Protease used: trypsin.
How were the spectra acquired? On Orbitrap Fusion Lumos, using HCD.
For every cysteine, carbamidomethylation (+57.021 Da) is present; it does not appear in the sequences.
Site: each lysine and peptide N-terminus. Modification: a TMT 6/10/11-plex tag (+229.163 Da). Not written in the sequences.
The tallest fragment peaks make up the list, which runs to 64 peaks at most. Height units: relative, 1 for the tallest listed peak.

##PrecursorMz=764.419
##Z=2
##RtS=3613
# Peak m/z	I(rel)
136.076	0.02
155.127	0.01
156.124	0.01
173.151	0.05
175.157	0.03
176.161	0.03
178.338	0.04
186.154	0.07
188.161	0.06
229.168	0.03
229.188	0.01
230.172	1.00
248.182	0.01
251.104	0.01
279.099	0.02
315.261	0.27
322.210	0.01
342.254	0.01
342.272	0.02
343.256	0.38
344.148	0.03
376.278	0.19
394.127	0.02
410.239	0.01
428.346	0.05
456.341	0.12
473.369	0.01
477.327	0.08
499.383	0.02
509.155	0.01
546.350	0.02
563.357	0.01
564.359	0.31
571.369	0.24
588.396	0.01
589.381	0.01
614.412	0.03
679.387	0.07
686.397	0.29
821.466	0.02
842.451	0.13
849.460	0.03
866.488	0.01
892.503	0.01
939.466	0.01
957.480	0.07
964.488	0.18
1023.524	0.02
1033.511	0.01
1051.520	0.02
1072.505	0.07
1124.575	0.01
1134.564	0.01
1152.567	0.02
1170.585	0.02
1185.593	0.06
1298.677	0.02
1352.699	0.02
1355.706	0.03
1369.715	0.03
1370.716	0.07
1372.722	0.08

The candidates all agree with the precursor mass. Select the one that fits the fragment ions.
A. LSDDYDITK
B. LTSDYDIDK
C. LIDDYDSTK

LIDDYDSTK (C). Ion matches (b and y): 6 for A, 4 for B and 16 for C.

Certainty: high, 99%
What each peak is:
376.278  y1
477.327  y2
564.359  y3
679.387  y4
842.451  y5
957.480  y6
1072.505  y7
1185.593  y8
343.256  b1
456.341  b2
571.369  b3
686.397  b4
849.460  b5
964.488  b6
1051.520  b7
1152.567  b8
546.350  y3-H2O
939.466  y6-H2O
1033.511  b7-H2O
1134.564  b8-H2O
315.261  a1
428.346  a2
821.466  a5
1023.524  a7
1124.575  a8
251.104  internal DY-CO
279.099  internal DY
344.148  internal IDD
394.127  internal DDY
509.155  internal DDYD
136.076  immonium Y
230.172  intact tag